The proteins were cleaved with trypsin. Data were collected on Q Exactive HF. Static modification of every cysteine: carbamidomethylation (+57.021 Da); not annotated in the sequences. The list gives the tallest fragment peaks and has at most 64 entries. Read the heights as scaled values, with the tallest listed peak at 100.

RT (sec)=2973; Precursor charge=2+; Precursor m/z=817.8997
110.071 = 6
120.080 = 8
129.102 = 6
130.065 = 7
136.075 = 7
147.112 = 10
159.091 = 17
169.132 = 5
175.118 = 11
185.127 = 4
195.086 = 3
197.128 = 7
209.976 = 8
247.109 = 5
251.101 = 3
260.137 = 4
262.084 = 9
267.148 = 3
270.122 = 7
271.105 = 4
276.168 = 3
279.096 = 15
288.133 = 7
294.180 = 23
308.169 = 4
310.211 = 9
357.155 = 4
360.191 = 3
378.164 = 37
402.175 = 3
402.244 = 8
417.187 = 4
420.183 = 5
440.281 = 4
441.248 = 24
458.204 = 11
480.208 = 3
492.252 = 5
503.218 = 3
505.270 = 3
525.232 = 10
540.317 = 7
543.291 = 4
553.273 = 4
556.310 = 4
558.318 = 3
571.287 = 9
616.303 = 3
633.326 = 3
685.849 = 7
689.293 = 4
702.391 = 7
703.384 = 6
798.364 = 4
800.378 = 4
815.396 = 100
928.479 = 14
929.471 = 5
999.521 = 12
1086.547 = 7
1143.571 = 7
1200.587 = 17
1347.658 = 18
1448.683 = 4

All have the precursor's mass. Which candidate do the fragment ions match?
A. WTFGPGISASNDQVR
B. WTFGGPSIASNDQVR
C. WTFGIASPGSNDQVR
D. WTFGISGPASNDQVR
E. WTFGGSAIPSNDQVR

Option E. Totals of matched b and y ions: 6 for A, 7 for B, 6 for C, 6 for D and 10 for E.

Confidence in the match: 0.99
Fragment ions: 120.080 F immonium, 159.091 W immonium, 175.118 y1, 185.127 int(AI), 260.137 a2, 270.122 b2-18, 288.133 b2, 402.244 y3, 417.187 b3-18, 798.364 y7-17, 815.396 y7, 928.479 y8, 999.521 y9, 1086.547 y10, 1143.571 y11, 1200.587 y12, 1347.658 y13